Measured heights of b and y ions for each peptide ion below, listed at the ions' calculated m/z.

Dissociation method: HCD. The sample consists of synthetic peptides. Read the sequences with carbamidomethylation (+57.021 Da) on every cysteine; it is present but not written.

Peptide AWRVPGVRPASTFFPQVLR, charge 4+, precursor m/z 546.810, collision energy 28
175.119|302 y1
306.695|4780 y5++
380.229|733 y6++
387.271|706 y3
515.330|1125 y4
589.333|210 b11++
612.383|7495 y5
639.857|3535 b12++
643.039|532 y17+++
705.065|334 y18+++
713.391|10000 b13++
759.451|740 y6
786.925|4751 b14++
787.944|690 y14++
836.470|318 y15++
1927.102|180 y17

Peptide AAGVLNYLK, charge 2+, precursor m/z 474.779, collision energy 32
143.081|5815 b2
147.113|1364 y1
200.103|3472 b3
260.197|1383 y2
299.171|696 b4
325.697|183 y5++
375.231|277 y6++
403.742|22 y7++
412.255|48 b5
423.260|1752 y3
439.261|140 y8++
537.303|3132 y4
650.387|8706 y5
689.362|55 b7
749.456|1248 y6
806.477|10000 y7
877.514|1378 y8

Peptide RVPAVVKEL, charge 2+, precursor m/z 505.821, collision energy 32
132.102|381 y1
256.177|352 b2
261.145|346 y2
262.171|43 b5++
311.705|43 b6++
375.753|131 b7++
378.237|59 y7++
389.239|1729 y3
424.267|947 b4
440.274|5801 b8++
488.308|279 y4
523.335|5605 b5
587.376|50 y5
622.404|10000 b6
750.498|3855 b7
755.466|100 y7
854.535|39 y8
879.541|207 b8

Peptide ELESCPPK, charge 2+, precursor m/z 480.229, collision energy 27
147.113|497 y1
243.134|1117 b2
244.166|1528 y2
251.128|130 y4++
294.644|112 y5++
341.218|10000 y3
359.165|240 y6++
372.177|123 b3
415.707|285 y7++
501.249|2024 y4
588.281|6479 y5
717.324|6978 y6
830.408|244 y7

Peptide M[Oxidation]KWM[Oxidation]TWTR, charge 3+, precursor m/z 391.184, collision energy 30
175.119|4580 y1
231.627|233 y3++
276.138|516 b2
276.167|10000 y2
462.246|6226 y3
512.755|426 y7++
563.294|2825 y4
710.329|313 y5